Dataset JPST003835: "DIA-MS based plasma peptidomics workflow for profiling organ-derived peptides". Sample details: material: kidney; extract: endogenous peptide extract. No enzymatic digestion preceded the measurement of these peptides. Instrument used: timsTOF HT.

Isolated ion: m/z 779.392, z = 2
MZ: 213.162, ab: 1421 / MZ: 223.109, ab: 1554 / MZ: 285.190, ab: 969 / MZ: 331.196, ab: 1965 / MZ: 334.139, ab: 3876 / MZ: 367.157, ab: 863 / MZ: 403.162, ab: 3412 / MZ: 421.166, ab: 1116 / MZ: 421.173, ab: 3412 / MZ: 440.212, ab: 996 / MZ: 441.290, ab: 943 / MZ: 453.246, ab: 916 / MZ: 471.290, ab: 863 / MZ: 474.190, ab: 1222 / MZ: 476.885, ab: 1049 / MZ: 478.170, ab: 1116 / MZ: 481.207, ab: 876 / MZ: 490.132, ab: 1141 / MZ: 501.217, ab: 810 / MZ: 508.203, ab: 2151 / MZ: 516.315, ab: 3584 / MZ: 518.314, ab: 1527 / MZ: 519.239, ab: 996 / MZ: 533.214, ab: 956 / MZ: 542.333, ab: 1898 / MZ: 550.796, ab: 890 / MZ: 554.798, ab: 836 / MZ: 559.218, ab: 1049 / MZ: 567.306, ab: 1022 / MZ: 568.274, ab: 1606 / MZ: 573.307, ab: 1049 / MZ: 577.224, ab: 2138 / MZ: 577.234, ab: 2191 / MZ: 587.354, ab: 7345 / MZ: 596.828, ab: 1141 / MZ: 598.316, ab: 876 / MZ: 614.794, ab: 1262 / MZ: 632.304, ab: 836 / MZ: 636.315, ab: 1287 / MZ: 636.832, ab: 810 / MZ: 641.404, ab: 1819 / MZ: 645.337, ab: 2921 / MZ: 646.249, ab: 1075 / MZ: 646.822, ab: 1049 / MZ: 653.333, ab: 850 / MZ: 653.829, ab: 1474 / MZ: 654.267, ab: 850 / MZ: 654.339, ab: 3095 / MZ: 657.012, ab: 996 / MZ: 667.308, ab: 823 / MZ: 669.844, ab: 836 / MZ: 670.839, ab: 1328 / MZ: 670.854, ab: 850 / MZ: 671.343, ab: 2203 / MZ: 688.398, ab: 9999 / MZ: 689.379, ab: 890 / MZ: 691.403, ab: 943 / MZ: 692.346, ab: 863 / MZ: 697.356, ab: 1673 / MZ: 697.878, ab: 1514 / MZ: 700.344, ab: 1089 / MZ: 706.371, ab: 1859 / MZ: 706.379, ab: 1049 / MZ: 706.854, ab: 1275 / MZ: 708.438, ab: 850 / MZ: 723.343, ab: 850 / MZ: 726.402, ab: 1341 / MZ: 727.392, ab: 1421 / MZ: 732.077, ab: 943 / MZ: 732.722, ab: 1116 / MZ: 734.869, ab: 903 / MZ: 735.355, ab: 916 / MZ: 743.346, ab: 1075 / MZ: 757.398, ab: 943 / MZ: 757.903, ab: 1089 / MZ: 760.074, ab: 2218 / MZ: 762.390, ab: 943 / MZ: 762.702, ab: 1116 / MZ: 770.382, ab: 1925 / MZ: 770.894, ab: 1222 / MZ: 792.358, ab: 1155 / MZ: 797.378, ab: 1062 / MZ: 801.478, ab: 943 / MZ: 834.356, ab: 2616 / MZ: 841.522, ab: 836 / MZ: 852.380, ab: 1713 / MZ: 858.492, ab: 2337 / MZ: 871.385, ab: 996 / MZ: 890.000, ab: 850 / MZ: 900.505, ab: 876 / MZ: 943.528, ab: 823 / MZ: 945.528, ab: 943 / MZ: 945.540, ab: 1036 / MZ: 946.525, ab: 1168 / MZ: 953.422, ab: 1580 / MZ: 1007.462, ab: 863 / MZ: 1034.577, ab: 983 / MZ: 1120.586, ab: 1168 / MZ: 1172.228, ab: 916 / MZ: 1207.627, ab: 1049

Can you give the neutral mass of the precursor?
Result 1556.769 Da; calc: (m/z − 1.00728) × 2.

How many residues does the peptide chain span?
It has 17 residues.

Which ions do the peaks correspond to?
a(2) at 223.11; y(4) at 331.20; b(3)-H2O at 334.14; b(4)-H2O at 421.17; b(5)-H2O at 508.20; y(6) at 516.32; y(7) at 587.35; y(15)-H2O²⁺ at 645.34; y(15)²⁺ at 654.34; b(14)²⁺ at 670.84; y(8) at 688.40; b(15)-H2O²⁺ at 697.36; b(15)²⁺ at 706.37; b(16)²⁺ at 734.87; p-H2O²⁺ at 770.38; y(9) at 801.48; b(9)-H2O at 852.38; y(10) at 858.49; y(11) at 945.54; b(10)-H2O at 953.42

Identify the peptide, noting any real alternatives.
YSTSSSSGLTAGKIAGA, 99%

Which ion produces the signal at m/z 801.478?
At m/z 801.478 the ion is y(9), which denotes the last 9 residues (LTAGKIAGA), charge 1+.

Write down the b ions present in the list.
b14, b15 and b16.

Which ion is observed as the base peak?
Peak at m/z 688.398, assigned y(8): the last 8 residues (TAGKIAGA), charge 1+.